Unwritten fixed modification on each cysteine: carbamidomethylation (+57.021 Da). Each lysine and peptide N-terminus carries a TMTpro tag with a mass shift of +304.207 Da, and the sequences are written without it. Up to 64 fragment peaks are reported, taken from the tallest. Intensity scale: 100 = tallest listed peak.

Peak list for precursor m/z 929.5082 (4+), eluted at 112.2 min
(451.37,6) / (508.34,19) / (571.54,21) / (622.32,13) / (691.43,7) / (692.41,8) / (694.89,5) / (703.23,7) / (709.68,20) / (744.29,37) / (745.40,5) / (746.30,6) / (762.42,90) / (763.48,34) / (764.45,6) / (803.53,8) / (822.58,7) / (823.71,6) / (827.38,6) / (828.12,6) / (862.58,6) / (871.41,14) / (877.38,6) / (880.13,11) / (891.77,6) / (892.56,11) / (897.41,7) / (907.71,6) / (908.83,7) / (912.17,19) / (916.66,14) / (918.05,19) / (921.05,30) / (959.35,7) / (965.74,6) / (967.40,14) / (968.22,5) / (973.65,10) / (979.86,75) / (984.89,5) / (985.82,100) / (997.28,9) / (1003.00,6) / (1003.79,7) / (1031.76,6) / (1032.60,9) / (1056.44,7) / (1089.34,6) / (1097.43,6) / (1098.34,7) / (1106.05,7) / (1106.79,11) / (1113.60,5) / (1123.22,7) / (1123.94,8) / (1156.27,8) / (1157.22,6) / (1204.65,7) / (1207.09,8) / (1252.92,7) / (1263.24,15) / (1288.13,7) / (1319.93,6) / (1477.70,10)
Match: VGETAPPNAYTVTDLVEYSIVIQQLSNGK
Est. probability: 0.90
Elemental formula: C154[13C]14H270N36[15N]4O53
Calculated mass: 3714.0013 Da
Explained intensity: 34%
Cleavages seen: 10 of 28
Organism: Homo sapiens
Fragment annotation:
| m/z | ion |
|---|---|
| 451.37 | y1 |
| 508.34 | y2 |
| 622.32 | y3 |
| 709.68 | y4 |
| 822.58 | y5 |
| 1106.05 | y17++ |
| 1477.70 | y24++ |
| 762.42 | b5 |
| 571.54 | b9++ |
| 967.40 | b16++ |
| 1031.76 | b17++ |
| 692.41 | y4-NH3 |
| 744.29 | b5-H2O |
| 745.40 | b5-H2O isotope |
| 763.48 | b5 isotope |

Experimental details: The sample comes from Homo sapiens. Sample details: material: cultured cells; health: pancreatic ductal adenocarcinoma (KRAS mutant); extract: total peptides (global proteome); multiplexed conditions: SCH772984 1 uM vs vehicle (DMSO), 1 h and 24 h; fraction: 15. Proteolytic enzyme: trypsin. The measurements used Orbitrap Fusion Lumos as the mass spectrometer and CID for fragmentation. Low-resolution MS/MS; allow 0.5 m/z on fragment masses.